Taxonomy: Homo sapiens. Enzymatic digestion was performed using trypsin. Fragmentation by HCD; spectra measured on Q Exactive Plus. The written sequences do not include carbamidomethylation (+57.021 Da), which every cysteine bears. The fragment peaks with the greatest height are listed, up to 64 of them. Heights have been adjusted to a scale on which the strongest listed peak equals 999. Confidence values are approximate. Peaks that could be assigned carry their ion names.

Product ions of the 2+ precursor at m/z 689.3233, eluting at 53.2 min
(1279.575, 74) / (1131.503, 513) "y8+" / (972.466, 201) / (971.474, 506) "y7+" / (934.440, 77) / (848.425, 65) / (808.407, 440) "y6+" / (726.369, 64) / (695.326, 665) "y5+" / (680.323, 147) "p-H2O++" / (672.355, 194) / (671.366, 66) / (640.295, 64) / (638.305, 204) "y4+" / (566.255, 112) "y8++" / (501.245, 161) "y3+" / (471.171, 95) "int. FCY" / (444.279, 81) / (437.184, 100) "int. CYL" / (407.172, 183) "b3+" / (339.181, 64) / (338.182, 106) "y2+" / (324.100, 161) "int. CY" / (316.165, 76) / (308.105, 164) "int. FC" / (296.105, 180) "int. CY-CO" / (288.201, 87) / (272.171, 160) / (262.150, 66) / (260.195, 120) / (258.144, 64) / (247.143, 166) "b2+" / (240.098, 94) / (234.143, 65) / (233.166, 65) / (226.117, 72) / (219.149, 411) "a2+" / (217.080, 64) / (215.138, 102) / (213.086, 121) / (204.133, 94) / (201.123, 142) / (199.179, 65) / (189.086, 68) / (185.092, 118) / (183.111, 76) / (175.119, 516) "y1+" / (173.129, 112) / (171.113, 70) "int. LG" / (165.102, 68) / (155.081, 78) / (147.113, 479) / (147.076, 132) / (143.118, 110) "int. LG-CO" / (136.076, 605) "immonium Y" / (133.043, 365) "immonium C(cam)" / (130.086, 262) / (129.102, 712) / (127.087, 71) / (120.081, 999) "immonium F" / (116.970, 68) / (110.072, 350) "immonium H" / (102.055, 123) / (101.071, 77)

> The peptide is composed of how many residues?
Its length is 10 residues.

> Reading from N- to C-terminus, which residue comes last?
Arginine [R].

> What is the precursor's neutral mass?
1376.632 Da, from (m/z − 1.00728) × 2.

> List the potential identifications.
VFCYLGHYYR
Probability: 0.99

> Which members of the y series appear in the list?
y1, y2, y3, y4, y5, y6, y7 and y8.

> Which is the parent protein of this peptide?
Superkiller complex protein 3 (SKIC3, Q6PGP7), residues 495 to 504.